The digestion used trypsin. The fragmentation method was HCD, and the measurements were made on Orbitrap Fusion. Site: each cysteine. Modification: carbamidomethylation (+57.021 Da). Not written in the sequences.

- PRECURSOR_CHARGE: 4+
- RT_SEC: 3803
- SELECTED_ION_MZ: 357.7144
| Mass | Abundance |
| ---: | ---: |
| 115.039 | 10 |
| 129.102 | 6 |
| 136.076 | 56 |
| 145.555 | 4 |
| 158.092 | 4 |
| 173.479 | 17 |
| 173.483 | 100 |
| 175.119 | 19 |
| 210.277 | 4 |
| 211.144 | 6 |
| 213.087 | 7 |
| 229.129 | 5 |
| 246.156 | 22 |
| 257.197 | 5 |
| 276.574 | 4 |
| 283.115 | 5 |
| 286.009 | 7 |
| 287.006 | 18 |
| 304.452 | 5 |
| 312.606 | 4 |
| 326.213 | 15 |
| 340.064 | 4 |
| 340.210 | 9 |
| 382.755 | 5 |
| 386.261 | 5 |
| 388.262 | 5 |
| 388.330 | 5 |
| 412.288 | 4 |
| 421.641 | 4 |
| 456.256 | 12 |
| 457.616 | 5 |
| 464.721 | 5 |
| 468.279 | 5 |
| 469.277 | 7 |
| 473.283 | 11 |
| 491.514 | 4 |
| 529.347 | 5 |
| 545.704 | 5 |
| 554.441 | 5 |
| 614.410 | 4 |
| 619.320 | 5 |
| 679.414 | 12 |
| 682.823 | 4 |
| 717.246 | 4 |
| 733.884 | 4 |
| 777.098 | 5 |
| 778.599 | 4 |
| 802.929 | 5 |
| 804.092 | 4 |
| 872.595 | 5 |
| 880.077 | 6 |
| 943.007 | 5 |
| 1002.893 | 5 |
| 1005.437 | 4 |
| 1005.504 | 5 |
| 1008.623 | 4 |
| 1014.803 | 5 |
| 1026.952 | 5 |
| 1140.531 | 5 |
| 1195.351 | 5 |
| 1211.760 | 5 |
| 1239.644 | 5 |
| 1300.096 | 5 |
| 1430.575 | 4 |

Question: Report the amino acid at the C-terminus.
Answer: Residue: arginine (R).

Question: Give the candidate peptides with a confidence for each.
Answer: KKPDPLIYNLAR - 0.99

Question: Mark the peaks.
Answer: {"129.102": "b2++", "136.076": "imm(Y)", "158.092": "y1-NH3", "175.119": "y1", "229.129": "y2-NH3", "246.156": "y2", "257.197": "b2", "340.210": "b6++", "456.256": "y4-NH3", "469.277": "b4", "473.283": "y4", "619.320": "y5-NH3", "679.414": "b6"}